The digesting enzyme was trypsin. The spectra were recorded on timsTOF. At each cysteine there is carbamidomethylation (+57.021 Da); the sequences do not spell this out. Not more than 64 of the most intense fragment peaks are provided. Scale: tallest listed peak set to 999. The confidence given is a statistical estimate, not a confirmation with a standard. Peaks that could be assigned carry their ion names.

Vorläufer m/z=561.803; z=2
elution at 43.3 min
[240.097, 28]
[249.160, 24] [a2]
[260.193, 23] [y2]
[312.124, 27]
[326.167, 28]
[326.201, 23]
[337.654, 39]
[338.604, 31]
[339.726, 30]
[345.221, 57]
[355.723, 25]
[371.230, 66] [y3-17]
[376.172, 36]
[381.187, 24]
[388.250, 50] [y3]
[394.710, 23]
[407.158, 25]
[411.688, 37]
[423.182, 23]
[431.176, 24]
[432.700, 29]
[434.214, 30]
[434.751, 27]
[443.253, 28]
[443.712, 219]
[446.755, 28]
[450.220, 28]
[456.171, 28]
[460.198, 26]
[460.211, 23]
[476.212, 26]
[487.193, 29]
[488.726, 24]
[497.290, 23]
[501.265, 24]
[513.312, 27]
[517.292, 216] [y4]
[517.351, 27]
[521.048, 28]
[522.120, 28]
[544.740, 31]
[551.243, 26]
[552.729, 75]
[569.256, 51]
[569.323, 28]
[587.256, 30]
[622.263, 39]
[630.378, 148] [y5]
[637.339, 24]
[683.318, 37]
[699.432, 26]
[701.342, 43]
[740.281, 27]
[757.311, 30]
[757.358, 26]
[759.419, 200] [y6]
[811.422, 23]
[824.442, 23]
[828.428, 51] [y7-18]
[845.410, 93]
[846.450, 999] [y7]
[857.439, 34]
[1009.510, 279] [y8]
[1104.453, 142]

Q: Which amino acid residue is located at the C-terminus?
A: Lysine, i.e. K.

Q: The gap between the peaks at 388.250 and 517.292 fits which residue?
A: With a residue mass of 129.043, glutamate (E) matches the gap of 129.042.

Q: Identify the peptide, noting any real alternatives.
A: LYSEIEQLK
Confidence: high

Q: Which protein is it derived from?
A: SHC SH2 domain-binding protein 1 (SHCBP1, E1B738), residues 290 to 298.

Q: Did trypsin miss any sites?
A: The peptide contains none.

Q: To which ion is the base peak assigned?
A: mz=846.450; ion=y7; description=the last 7 residues (SEIEQLK), charge 1+